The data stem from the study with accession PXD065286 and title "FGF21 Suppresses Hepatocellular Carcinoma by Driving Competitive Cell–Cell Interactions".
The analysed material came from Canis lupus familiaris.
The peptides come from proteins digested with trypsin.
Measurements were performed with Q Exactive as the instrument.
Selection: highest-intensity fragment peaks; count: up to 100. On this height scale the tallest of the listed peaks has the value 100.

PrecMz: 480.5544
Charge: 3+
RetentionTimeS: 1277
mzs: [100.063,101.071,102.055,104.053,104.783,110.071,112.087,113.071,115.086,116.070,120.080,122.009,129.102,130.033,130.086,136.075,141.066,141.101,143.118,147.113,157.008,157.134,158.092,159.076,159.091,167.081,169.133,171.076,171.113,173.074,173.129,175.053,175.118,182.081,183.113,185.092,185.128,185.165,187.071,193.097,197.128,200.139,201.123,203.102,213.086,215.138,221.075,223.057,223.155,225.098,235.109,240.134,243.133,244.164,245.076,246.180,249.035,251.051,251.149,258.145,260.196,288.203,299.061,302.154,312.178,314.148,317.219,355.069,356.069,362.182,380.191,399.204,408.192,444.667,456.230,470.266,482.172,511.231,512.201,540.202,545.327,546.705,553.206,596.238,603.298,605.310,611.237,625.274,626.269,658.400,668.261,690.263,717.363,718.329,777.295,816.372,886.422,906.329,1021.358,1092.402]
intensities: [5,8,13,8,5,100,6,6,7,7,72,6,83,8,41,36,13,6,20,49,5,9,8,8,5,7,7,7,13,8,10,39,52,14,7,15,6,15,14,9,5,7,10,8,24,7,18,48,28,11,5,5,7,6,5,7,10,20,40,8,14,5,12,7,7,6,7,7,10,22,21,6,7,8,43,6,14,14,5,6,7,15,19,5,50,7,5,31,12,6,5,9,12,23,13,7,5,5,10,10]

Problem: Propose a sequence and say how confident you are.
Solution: {"HLEMNPDFGSHR": "99%"}

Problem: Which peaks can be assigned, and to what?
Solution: imm E at 102.06; imm M at 104.05; imm H at 110.07; imm R-NH3 at 112.09; imm F at 120.08; y1-NH3 at 158.09; y1 at 175.12; a2 at 223.16; b2 at 251.15; y5++ at 302.15; y2 at 312.18; b3-H2O at 362.18; b3 at 380.19; y3 at 399.20; y7++ at 408.19; y4 at 456.23; b4 at 511.23; y5 at 603.30; b5 at 625.27; y6 at 718.33

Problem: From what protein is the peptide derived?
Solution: ATP-dependent RNA helicase A (DHX9, A0A8C0M1F0), residues 670 to 681 (shared; other genes: 1).

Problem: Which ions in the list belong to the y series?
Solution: y1, y2, y3, y4, y5, y6 and y7.